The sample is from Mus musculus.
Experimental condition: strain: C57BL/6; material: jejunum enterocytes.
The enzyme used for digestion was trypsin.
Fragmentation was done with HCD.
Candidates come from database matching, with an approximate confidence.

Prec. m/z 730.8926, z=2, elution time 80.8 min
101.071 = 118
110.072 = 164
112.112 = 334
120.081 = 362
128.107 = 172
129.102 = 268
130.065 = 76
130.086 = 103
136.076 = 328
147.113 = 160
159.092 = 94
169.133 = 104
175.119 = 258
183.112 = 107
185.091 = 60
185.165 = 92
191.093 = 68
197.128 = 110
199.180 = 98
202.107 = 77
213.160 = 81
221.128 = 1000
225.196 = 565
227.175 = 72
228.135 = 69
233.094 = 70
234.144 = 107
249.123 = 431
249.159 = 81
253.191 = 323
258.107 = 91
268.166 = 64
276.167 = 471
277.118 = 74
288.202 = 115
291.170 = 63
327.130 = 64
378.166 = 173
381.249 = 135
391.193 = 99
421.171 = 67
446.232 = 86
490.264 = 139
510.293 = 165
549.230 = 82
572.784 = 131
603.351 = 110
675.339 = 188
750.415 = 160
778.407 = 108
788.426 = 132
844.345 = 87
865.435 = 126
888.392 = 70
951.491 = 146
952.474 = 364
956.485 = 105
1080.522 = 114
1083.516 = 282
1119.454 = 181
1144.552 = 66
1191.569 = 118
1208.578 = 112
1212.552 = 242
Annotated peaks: 147.113 (y1 +K); 446.232 (y4 +QGN); 675.339 (y6 +TQ); 788.426 (y7 +I); 951.491 (y8 +Y); 1080.522 (y9 +E); 1208.578 (y10 +Q); 253.191 (b2 +[Delta:H(2)C(2)]-IL); 381.249 (b3 +Q); 510.293 (b4 +E); 129.102 (y1-H2O); 130.086 (y1-NH3); 1191.569 (y10-NH3); 112.112 (a1); 225.196 (a2); 421.171 (internal QEY); 101.071 (immonium Q); 136.076 (immonium Y)
Suggested sequence: [Delta:H(2)C(2)]-ILQEYITQQGNK
Reliability: 85%
Mods: an acetaldehyde adduct on the N-terminus | Precursor error: +2.4 ppm | Matched intensity: 32% | Cleavages seen: 7 of 11 | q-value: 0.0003 | Source protein: AP-1 complex subunit mu-2 (Ap1m2, Q9WVP1) | Organism: Mus musculus | Neutral mass: 1459.771 Da | Order taken from the database: I1-L2, T7-Q8, Q9-N11